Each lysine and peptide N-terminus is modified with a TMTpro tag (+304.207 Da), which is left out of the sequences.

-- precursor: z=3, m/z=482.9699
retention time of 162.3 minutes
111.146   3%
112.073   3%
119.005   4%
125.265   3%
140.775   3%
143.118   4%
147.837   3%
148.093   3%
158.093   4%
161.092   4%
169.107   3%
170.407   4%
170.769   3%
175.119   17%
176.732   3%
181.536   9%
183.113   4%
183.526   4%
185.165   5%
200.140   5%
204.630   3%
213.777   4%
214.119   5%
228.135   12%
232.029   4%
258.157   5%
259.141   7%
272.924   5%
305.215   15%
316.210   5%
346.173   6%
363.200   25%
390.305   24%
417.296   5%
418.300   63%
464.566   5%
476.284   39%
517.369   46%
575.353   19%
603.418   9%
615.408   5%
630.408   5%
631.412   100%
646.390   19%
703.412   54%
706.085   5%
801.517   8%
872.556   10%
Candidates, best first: {"IVNIGAVLSTR": "99%"}
Mods: only the fixed ones; Molecular formula: C58[13C]7H116N16[15N]2O18; Calculated mass: 1445.8891 Da; Precursor error: -0.8 ppm; Intensity explained: 81%; Cleavages seen: 9 of 10; Neutral mass: 1445.888 Da; Stretches of unproven order: S9-T10
Matched peaks: b3 631.41 | b1 418.30 | y7 703.41 | b2 517.37 | y4 476.28 | y3 363.20 | a1 390.31 | y5 575.35 | y6 646.39 | y1 175.12 | whole tag 305.22 | NI internal 228.14 | b6 872.56 | a3 603.42 | b5 801.52 | y2-NH3 259.14 | y3-NH3 346.17 | y2-H2O 258.16 | NI-CO internal 200.14 | VN internal 214.12 | y1-NH3 158.09

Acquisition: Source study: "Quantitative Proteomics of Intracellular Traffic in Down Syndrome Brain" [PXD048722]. Derived from Mus musculus. Conditions of this sample: strain: Ts65Dn x B6C3F1 offspring; material: cerebral cortex synaptic fraction; extract: Triton-insoluble synaptic fraction. Digestion protease: trypsin. Instrument of acquisition: Orbitrap Fusion.